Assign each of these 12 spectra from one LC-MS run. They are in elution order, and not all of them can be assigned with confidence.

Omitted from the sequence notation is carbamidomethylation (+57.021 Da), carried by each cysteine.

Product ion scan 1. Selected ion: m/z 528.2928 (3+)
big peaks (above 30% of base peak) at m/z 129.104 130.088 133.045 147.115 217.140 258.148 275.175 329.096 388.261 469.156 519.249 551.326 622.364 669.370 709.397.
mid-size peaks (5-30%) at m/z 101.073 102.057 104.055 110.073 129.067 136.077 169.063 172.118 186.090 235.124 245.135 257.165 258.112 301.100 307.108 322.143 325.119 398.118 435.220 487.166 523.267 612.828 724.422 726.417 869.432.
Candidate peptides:
  MIIEQDKHIQQAK with an M+1 precursor: 75%
  MIIEQDKHIQAQK with an M+1 precursor: 10%
  other: 15%
The order of two neighbouring residues is in doubt.
Measured neutral mass: 1581.857 Da (M+1 peak)
Peak assignments (best match): 147.115 is y(1), 724.422 is y(6), 612.828 is y(10)++, 669.370 is y(11)++, 245.135 is b(2), 129.104 is y(1)-H2O, 130.088 is y(1)-NH3, 217.140 is a(2), 101.073 is imm(Q), 102.057 is imm(E), 104.055 is imm(M), 110.073 is imm(H)

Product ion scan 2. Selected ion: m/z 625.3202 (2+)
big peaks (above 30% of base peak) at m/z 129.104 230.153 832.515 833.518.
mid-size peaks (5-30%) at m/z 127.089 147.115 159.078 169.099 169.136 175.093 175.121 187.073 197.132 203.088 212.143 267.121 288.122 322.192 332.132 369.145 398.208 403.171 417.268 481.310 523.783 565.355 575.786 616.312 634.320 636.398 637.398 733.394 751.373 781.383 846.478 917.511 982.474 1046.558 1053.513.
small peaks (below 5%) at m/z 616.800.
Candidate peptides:
  VPAGTQTGTN[Deamidated]FR: 75%
  VPAGTQ[Deamidated]TGTNFR: 5%
  other: 20%
The doubt is over which residue is modified.
Measured neutral mass: 1248.626 Da
Peak assignments (best match): 175.121 is y(1), 322.192 is y(2), 982.474 is y(9), 1053.513 is y(10), 575.786 is y(11)++, 197.132 is b(2), 169.136 is a(2), 616.312 is precursor-H2O++

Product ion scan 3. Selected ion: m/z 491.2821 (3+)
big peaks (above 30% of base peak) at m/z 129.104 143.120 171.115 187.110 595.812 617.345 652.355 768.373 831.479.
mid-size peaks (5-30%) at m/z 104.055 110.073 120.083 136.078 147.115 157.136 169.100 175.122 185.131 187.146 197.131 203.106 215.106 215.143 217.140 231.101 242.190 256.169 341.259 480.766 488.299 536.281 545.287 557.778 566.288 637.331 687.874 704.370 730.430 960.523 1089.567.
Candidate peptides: no reliable match
Measured neutral mass: 1470.824 Da

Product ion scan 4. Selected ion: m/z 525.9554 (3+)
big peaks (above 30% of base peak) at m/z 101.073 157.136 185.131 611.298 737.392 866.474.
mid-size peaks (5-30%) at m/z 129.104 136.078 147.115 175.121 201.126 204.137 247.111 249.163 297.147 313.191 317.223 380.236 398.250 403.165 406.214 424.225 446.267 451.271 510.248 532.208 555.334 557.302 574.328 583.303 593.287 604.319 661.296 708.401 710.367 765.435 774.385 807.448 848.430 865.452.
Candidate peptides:
  RAD[Dehydrated]GQTVTGGSILYR: 75%
  RADGQT[Dehydrated]VTGGSILYR: 5%
  other: 20%
The doubt is over which residue is modified.
Measured neutral mass: 1574.844 Da
Peak assignments (best match): 175.121 is y(1), 451.271 is y(3), 765.435 is y(7), 510.248 is b(5), 611.298 is b(6), 710.367 is b(7), 406.214 is b(8)++, 247.111 is b(5)-NH3++, 593.287 is b(6)-H2O, 297.147 is b(6)-H2O++, 583.303 is a(6), 101.073 is imm(Q), 136.078 is imm(Y)

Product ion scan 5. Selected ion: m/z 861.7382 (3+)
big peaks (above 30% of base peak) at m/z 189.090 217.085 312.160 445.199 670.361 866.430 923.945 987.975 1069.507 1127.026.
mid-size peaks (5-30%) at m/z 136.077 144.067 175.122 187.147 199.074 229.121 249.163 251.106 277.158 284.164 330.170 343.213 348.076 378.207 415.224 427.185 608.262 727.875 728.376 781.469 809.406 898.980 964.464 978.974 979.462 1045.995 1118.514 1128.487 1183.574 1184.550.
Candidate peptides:
  DTIDYQDNYDGSEREPEVLPAR with an M+1 precursor: 99%
Intensity explained: 85%
Measured neutral mass: 2582.193 Da (M+1 peak)
Peak assignments: 175.122 is y(1), 343.213 is y(3), 781.469 is y(7), 670.361 is y(12)++, 727.875 is y(13)++, 809.406 is y(14)++, 866.430 is y(15)++, 923.945 is y(16)++, 987.975 is y(17)++, 1069.507 is y(18)++, 1127.026 is y(19)++, 1183.574 is y(20)++, 217.085 is b(2), 330.170 is b(3), 445.199 is b(4), 608.262 is b(5), 978.974 is y(17)-H2O++, 979.462 is y(17)-NH3++, 1118.514 is y(19)-NH3++, 199.074 is b(2)-H2O, 312.160 is b(3)-H2O, 427.185 is b(4)-H2O, 189.090 is a(2), 229.121 is internal ID, 136.077 is imm(Y), 728.376 is y(13)++ M+1

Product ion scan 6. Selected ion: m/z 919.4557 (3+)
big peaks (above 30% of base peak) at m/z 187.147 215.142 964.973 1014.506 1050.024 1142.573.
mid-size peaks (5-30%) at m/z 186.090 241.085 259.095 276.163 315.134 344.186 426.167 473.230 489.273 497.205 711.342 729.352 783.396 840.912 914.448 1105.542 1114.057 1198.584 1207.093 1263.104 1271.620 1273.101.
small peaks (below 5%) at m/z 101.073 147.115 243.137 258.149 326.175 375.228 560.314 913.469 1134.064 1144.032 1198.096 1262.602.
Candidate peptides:
  TLEEGQAVTFDVED[Dehydrated]GNRGPQAANVEK: 50%
  TLEEGQAVTFDVE[Dehydrated]DGNRGPQAANVEK: 25%
  TLEEGQAVTFD[Dehydrated]VEDGNRGPQAANVEK: 5%
  other: 20%
The doubt is over which residue is modified.
Measured neutral mass: 2755.345 Da
Peak assignments (best match): 147.115 is y(1), 375.228 is y(3), 489.273 is y(4), 560.314 is y(5), 783.396 is y(15)++, 840.912 is y(16)++, 914.448 is y(17)++, 964.973 is y(18)++, 1014.506 is y(19)++, 1050.024 is y(20)++, 1114.057 is y(21)++, 1142.573 is y(22)++, 1207.093 is y(23)++, 1271.620 is y(24)++, 215.142 is b(2), 344.186 is b(3), 473.230 is b(4), 729.352 is b(7), 258.149 is y(2)-H2O, 1105.542 is y(21)-NH3++, 1134.064 is y(22)-NH3++, 1198.584 is y(23)-NH3++, 1262.602 is y(24)-H2O++, 1263.104 is y(24)-NH3++, 326.175 is b(3)-H2O, 711.342 is b(7)-H2O, 187.147 is a(2), 186.090 is internal GQ, 241.085 is internal EE-H2O, 243.137 is internal LE, 259.095 is internal EE, 315.134 is internal EGQ, 101.073 is imm(Q)

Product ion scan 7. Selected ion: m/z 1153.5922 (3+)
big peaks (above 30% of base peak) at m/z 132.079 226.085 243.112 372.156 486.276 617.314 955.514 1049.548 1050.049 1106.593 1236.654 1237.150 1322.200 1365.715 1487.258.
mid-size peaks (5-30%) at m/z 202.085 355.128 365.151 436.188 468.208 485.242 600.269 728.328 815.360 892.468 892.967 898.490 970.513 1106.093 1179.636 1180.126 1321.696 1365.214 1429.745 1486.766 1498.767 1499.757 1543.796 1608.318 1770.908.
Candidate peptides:
  NQELDQSGIN[Deamidated]FIGTGVSGGEEGALKGPAIMPGGQK with an M+1 precursor: 70%
  NQELDQSGINFIGTGVSGGEEGALKGPAIMPGGQK with an M+2 precursor: 20%
Either deamidation, or the instrument picked a heavier isotope.
Measured neutral mass: 3457.755 Da (M+1 peak)
Peak assignments (best match): 486.276 is y(5), 617.314 is y(6), 898.490 is y(9), 955.514 is y(10), 892.468 is y(19)++, 970.513 is y(21)++, 1049.548 is y(23)++, 1106.093 is y(24)++, 1179.636 is y(25)++, 1237.150 is y(26)++, 1322.200 is y(28)++, 1365.715 is y(29)++, 1429.745 is y(30)++, 1487.258 is y(31)++, 1543.796 is y(32)++, 1608.318 is y(33)++, 243.112 is b(2), 372.156 is b(3), 485.242 is b(4), 600.269 is b(5), 728.328 is b(6), 815.360 is b(7), 226.085 is b(2)-NH3, 355.128 is b(3)-NH3, 468.208 is b(4)-NH3, 202.085 is internal SGG, 892.967 is y(19)++ M+1, 1050.049 is y(23)++ M+1, 1106.593 is y(24)++ M+1

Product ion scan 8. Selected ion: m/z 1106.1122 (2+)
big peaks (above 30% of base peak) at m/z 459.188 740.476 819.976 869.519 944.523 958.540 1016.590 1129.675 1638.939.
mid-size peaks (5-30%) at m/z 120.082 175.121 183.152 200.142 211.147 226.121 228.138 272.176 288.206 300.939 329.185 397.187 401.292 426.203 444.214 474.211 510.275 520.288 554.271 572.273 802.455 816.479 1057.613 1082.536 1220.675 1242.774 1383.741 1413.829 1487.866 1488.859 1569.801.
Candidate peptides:
  IDQSGAPQGNLLFEPELIIR with an M+1 precursor: 99%
Intensity explained: 59%
Measured neutral mass: 2210.210 Da (M+1 peak)
Peak assignments: 175.121 is y(1), 288.206 is y(2), 401.292 is y(3), 740.476 is y(6), 869.519 is y(7), 1016.590 is y(8), 1129.675 is y(9), 1413.829 is y(12), 1638.939 is y(14), 819.976 is y(14)++, 444.214 is b(4), 572.273 is b(6), 426.203 is b(4)-H2O, 329.185 is a(3), 200.142 is internal NL-CO, 226.121 is internal PQ, 228.138 is internal NL, 397.187 is internal PQGN, 510.275 is internal PQGNL, 120.082 is imm(F)

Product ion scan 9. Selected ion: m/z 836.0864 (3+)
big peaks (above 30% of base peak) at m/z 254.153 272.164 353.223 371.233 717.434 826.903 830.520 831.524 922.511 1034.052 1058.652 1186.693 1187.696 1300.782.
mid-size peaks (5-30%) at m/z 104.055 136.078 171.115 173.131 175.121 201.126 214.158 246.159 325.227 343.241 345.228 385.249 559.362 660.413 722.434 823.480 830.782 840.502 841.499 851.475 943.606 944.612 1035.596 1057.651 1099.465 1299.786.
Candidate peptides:
  MVHN[Ammonia-loss]GIEYGDMQLIAESYALLR: 30%
  other: 70%
Measured neutral mass: 2505.237 Da
Peak assignments: 175.121 is y(1), 722.434 is y(6), 851.475 is y(7), 922.511 is y(8), 1035.596 is y(9), 1099.465 is b(10), 104.055 is imm(M), 136.078 is imm(Y)

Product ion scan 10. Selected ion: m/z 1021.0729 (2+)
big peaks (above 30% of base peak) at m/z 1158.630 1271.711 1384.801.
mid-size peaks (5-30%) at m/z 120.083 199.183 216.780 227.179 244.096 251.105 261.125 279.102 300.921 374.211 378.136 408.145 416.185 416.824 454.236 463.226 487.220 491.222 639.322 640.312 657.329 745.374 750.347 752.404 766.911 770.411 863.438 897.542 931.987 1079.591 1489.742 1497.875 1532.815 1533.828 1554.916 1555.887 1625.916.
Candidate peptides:
  TADQAGLIIPVVISVYED[Dehydrated]R: 45%
  TADQAGLIIPVVISVYE[Dehydrated]DR: 20%
  TADQAGLIIPVVIS[Dehydrated]VYEDR: 20%
  other: 15%
The doubt is over which residue is modified.
Measured neutral mass: 2040.131 Da
Peak assignments (best match): 750.347 is y(6), 863.438 is y(7), 1158.630 is y(10), 1271.711 is y(11), 1384.801 is y(12), 1497.875 is y(13), 1554.916 is y(14), 1625.916 is y(15), 416.185 is b(4), 487.220 is b(5), 657.329 is b(7), 770.411 is b(8), 639.322 is b(7)-H2O, 640.312 is b(7)-NH3, 752.404 is b(8)-H2O, 199.183 is internal LI-CO, 227.179 is internal LI, 244.096 is internal DQ

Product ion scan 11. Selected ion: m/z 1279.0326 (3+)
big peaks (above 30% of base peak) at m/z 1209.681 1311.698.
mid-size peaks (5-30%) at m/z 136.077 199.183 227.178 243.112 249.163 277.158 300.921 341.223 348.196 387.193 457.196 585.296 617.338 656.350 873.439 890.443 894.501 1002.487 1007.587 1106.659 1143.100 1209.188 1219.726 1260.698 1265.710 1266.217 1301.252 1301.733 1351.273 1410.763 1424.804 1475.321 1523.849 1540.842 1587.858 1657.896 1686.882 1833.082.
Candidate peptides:
  YLAATSFMTFVALPTEEKPVILVPLVEPETLEER with an M+2 precursor: 60%
  other: 40%
Measured neutral mass: 3834.076 Da (M+2 peak)
Peak assignments: 873.439 is y(7), 1002.487 is y(8), 1311.698 is y(11), 656.350 is y(11)++, 1410.763 is y(12), 1523.849 is y(13), 1265.710 is y(22)++, 277.158 is b(2), 348.196 is b(3), 249.163 is a(2), 387.193 is internal EEK, 457.196 is internal PTEE, 585.296 is internal PTEEK, 136.077 is imm(Y), 1266.217 is y(22)++ M+1

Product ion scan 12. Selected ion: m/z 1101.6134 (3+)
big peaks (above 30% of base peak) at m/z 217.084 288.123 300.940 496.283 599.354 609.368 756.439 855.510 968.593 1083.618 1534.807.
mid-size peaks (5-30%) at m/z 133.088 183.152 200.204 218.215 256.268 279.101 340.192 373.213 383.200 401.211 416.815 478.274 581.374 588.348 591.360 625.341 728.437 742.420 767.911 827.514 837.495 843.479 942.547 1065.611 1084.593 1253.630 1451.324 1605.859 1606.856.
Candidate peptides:
  TDALPIEYVAGLVQLLAPIAPHVSEELWEK with an M+1 precursor: 60%
  other: 40%
Measured neutral mass: 3301.818 Da (M+1 peak)
Peak assignments: 1253.630 is y(10), 1534.807 is y(13), 767.911 is y(13)++, 1605.859 is y(14), 1451.324 is y(26)++, 217.084 is b(2), 288.123 is b(3), 401.211 is b(4), 383.200 is b(4)-H2O, 373.213 is a(4), 340.192 is internal PIE, 1606.856 is y(14) M+1

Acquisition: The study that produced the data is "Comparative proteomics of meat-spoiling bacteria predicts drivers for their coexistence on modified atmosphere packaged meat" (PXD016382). Sample conditions: material: bacterial cells; medium: meat simulation medium; time: exponential growth phase. The sample was digested using trypsin. Spectra were recorded on Q Exactive HF-X using HCD fragmentation.